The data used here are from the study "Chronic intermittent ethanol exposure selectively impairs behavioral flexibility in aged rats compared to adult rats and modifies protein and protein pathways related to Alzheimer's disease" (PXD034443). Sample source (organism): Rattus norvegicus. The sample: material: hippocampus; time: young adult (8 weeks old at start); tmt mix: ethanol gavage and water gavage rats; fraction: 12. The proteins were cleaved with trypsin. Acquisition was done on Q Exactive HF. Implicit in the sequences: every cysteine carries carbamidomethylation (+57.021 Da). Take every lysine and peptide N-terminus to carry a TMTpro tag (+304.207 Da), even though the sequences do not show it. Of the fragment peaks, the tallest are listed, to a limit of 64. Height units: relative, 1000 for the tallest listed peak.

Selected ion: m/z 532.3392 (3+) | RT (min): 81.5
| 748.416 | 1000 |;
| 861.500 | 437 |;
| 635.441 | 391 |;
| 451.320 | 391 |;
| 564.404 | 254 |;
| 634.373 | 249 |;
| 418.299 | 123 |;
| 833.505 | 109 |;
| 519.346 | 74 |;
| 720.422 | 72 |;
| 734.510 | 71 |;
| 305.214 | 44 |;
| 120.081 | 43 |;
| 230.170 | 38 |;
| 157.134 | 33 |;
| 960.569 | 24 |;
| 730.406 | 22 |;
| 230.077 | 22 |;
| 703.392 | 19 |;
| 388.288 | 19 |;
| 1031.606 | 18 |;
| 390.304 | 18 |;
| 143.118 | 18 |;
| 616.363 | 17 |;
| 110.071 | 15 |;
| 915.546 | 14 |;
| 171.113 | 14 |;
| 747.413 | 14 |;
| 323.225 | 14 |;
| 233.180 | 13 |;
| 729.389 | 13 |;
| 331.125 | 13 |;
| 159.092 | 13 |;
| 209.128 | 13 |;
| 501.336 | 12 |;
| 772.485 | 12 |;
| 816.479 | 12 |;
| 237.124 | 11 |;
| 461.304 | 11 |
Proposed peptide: LTDNLVALK
ID confidence: 99%
PTMs: only the fixed ones
Chemical formula: C60[13C]14H129N13[15N]4O20
Share of listed intensity explained: 92%
Cleavages seen: 8 of 8
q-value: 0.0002
Observed mass: 1593.996 Da
Stretches of unproven order: none
Peak assignments:
  143.118 VA-CO internal
  171.113 VA internal
  230.077 DN internal
  305.214 cleaved tag
  331.125 TDN internal
  390.304 a1
  418.299 b1
  451.320 y1
  501.336 b2-H2O
  519.346 b2
  564.404 y2
  616.363 b3-H2O
  634.373 b3
  635.441 y3
  720.422 a4
  730.406 b4-H2O
  734.510 y4
  748.416 b4
  833.505 a5
  861.500 b5
  960.569 b6
  1031.606 b7